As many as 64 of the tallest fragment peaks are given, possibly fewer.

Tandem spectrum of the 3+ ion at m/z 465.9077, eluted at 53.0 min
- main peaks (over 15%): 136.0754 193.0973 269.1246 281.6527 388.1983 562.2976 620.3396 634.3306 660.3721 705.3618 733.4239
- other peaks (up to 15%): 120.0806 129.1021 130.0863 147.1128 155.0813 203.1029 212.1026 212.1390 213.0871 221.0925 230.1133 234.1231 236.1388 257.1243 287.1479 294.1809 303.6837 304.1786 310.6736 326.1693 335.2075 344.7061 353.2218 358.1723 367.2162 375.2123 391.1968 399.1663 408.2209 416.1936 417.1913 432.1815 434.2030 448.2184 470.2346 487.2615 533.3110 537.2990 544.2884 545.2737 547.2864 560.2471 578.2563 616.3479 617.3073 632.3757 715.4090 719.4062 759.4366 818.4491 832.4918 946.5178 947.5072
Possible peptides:
#1 GYTQQLAFRQPS [0.99]
Calculated monoisotopic mass: 1394.6943 Da; Share of listed intensity explained: 26%; Bonds covered: 7 of 11; Protein: Complement C3 (C3, P01024); Species: Homo sapiens; Specificity: one end was not made by the enzyme; Residues whose order the peaks leave open: G1-Y2, T3-Q4, R9-Q10, P11-S12
Annotated peaks:
* 120.0806 = immonium F
* 136.0754 = immonium Y
* 193.0973 = a(2)
* 203.1029 = y(2)
* 221.0925 = b(2)
* 358.1723 = internal TQQ
* 375.2123 = internal AFR
* 432.1815 = b(4)-H2O
* 470.2346 = y(4)-NH3
* 487.2615 = y(4)
* 560.2471 = b(5)-H2O
* 578.2563 = b(5)
* 617.3073 = y(5)-NH3
* 634.3306 = y(5)
* 705.3618 = y(6)
* 818.4491 = y(7)
* 946.5178 = y(8)

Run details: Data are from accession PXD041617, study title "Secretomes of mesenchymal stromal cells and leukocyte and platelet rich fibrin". Material from Homo sapiens was analysed. Recorded for this sample: material: L-PRF conditioned medium; extract: conditioned medium, 3 kDa ultrafiltration. The protein sample was treated with trypsin for digestion. For these measurements the instrument was LTQ Orbitrap Elite and fragmentation was done by HCD.